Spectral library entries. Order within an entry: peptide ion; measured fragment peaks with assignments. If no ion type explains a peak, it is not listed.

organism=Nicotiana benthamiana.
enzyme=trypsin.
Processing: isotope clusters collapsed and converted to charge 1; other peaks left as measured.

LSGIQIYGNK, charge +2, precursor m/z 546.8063
101.071 23 Imm-Q
129.102 88 y1-H2O+
130.086 24 y1-NH3+
136.076 100 Imm-Y
147.113 49 y1+
173.129 61 a2+
201.123 54 b2+
240.134 33 b3-H2O+
258.145 29 b3+
318.177 28 y3+
481.241 56 y4+
594.325 37 y5+
705.357 29 y6-NH3+
722.384 50 y6+
892.489 79 y8+
979.521 77 y9+
Match confidence: confident

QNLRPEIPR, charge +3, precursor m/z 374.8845
101.071 17 a1+
102.055 20 Imm-E
112.087 34 Imm-R-NH3
175.119 100 y1+
272.171 83 y2+
385.255 26 y3+
495.268 22 b4-NH3+
611.351 86 y5+
721.363 25 b6-NH3+
767.452 47 y6+
880.536 54 y7+
994.578 37 y8+
Match confidence: confident

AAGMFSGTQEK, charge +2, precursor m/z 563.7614
101.071 9 Imm-Q
102.055 7 Imm-E
104.053 17 Imm-M
115.087 49 a2+
120.081 23 Imm-F
129.102 32 y1-H2O+
130.086 8 y1-NH3+
143.082 39 b2+
145.061 4 SG internal
147.113 16 y1+
159.076 5 GT internal
161.074 10 GM-CO internal
189.069 6 GM internal
200.103 68 b3+
235.108 5 FS internal
258.145 6 y2-H2O+
260.107 4 AGM internal
276.155 5 y2+
303.148 9 a4+
331.143 6 b4+
336.137 4 GMF internal
386.203 4 y3-H2O+
387.187 4 y3-NH3+
404.214 4 y3+
505.262 5 y4+
544.273 4 y5-H2O+
631.304 5 y6-H2O+
649.315 78 y6+
778.373 9 y7-H2O+
796.384 100 y7+
927.423 9 y8+
966.434 4 y9-H2O+
984.446 48 y9+
1055.483 4 y10+
Match confidence: confident

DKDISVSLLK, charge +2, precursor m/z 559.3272
129.102 100 y1-H2O+
130.086 20 y1-NH3+
147.113 39 y1+
201.123 9 IS internal
226.119 40 b2-H2O+
227.103 7 b2-NH3+
244.129 19 b2+
260.197 25 y2+
341.146 12 b3-H2O+
359.156 28 b3+
373.281 6 y3+
444.245 5 a4+
460.313 16 y4+
472.240 8 b4+
550.322 5 precursor-H2O++
646.414 50 y6+
658.341 15 b6+
745.373 16 b7+
759.498 36 y7+
856.515 5 y8-H2O+
858.457 16 b8+
874.525 91 y8+
1002.620 15 y9+
1117.645 40 precursor+
Match confidence: confident

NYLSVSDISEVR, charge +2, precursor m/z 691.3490
136.076 27 Imm-Y
173.129 5 LS-CO internal
175.119 17 y1+
201.123 7 LS internal
250.119 86 a2+
274.187 10 y2+
278.113 44 b2+
373.188 8 b3-H2O+
374.170 8 b3-NH3+
391.197 37 b3+
460.219 12 b4-H2O+
478.230 4 b4+
490.262 7 y4+
603.346 17 y5+
718.373 11 y6+
805.406 56 y7+
904.473 27 y8+
991.506 100 y9+
1104.590 57 y10+
Match confidence: confident